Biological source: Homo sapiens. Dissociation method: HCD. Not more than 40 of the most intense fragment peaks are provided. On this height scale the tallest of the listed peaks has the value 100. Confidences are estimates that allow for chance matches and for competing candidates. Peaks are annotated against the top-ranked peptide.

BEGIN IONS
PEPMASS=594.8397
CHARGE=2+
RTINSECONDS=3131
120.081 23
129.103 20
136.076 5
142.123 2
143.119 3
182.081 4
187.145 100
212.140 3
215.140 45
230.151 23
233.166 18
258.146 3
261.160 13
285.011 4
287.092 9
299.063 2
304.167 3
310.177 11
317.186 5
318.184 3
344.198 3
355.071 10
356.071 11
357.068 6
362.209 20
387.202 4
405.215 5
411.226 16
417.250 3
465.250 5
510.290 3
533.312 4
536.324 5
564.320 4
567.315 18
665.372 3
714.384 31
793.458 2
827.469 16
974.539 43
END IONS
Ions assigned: 120.081 is immonium F, 136.076 is immonium Y, 182.081 is y1, 187.145 is a2, 212.140 is int. TK-H2O, 215.140 is b2, 230.151 is int. TK, 233.166 is int. LF-CO, 258.146 is int. GVT, 261.160 is int. LF, 304.167 is int. FGV, 310.177 is y2, 318.184 is int. IFG, 344.198 is b3-H2O, 362.209 is b3, 405.215 is int. FGVT, 411.226 is y3, 417.250 is int. IFGV, 465.250 is int. FIFG, 510.290 is y4, 567.315 is y5, 714.384 is y6, 827.469 is y7, 974.539 is y8
Proposed sequence: TLFIFGVTKY [0.50] or TLFLFGVTKY [0.50]
Leucine and isoleucine cannot be told apart here.